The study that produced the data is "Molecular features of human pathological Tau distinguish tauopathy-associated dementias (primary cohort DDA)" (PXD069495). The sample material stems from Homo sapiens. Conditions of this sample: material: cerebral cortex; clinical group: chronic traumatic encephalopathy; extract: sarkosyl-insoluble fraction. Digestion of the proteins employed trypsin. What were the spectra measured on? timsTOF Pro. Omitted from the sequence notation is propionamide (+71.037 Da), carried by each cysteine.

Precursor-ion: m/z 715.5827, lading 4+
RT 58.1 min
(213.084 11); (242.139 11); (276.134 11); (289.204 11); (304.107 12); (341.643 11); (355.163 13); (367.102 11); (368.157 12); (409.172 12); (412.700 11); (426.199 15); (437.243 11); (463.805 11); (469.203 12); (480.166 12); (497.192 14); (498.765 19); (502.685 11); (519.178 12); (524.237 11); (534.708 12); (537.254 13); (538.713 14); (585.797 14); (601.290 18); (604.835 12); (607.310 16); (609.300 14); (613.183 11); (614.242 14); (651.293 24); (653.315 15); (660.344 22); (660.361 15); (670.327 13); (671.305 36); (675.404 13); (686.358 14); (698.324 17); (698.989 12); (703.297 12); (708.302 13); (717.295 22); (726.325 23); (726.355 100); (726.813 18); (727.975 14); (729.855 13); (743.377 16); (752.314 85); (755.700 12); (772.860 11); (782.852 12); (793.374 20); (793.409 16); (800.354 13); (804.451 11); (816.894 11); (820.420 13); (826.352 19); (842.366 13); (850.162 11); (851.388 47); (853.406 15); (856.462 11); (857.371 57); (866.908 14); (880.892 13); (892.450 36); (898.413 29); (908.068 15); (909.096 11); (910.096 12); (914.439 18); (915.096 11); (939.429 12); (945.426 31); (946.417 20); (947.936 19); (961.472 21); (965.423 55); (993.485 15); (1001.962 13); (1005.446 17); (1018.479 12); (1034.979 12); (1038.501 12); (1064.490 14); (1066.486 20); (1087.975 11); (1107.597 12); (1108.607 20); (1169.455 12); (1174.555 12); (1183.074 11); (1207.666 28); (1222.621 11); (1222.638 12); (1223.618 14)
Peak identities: 368.157 is internal-TEH, 426.199 is b8²⁺, 480.166 is b4-NH3, 497.192 is b4, 524.237 is y4, 607.310 is y5-CH4SO, 671.305 is y5, 726.813 is y12²⁺, 752.314 is b7, 772.860 is b14²⁺, 793.374 is y7-CH4SO, 800.354 is y6, 851.388 is b8, 857.371 is y7, 880.892 is b16²⁺, 898.413 is y15²⁺, 939.429 is y16-NH3²⁺, 945.426 is b17²⁺, 947.936 is y16²⁺, 965.423 is b9, 1001.962 is b18²⁺, 1064.490 is b10
Candidates:
- CANHPSAVNVLTEHSEELGEFM[Oxidation]ETK: 99%
Modified residues: oxidation on M22
Precursor mass error: +5.8 ppm
Bonds covered: 13 of 24
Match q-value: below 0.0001
From protein: Rho guanine nucleotide exchange factor 7 (ARHGEF7, Q14155)
Protein's organism: Homo sapiens
Peptide ends: one end was not made by the enzyme
Order not fixed by the main ion series: C1-H4, P5-A7, L11-E13, S15-E16, M22-K25